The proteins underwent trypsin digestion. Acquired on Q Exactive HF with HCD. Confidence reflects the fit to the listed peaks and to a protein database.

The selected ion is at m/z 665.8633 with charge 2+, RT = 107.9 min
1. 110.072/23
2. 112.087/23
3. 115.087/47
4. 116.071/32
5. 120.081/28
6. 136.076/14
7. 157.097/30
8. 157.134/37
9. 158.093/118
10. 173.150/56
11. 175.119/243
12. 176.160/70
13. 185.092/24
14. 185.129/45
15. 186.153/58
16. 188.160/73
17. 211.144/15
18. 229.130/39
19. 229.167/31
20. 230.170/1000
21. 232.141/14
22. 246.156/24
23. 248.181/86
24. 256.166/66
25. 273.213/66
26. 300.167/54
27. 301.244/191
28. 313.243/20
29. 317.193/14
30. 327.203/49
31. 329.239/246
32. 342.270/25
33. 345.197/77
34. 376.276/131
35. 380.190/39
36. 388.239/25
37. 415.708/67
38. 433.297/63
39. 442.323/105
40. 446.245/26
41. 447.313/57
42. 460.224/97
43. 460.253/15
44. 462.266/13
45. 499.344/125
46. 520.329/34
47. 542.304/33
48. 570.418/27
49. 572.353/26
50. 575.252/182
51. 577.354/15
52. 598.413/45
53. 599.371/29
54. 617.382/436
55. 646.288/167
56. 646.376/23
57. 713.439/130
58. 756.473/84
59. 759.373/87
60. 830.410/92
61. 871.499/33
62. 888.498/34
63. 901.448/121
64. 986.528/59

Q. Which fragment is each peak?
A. 175.119 = y1; 246.156 = y2; 317.193 = y3; 572.353 = y6; 756.473 = y8; 871.499 = y9; 986.528 = y10; 345.197 = b1; 460.224 = b2; 575.252 = b3; 646.288 = b4; 759.373 = b5; 830.410 = b6; 901.448 = b7; 158.093 = y1-NH3; 229.130 = y2-NH3; 300.167 = y3-NH3; 256.166 = internal AIA; 327.203 = internal AIAA; 112.087 = immonium R-NH3; 230.170 = tag ion

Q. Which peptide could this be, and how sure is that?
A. [+229.1629]-DDDAIAAIAAR (high)

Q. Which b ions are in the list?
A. b1, b2, b3, b4, b5, b6 and b7.

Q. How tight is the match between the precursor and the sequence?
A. Compared with the calculated m/z (665.8618), the error amounts to +2.2 ppm.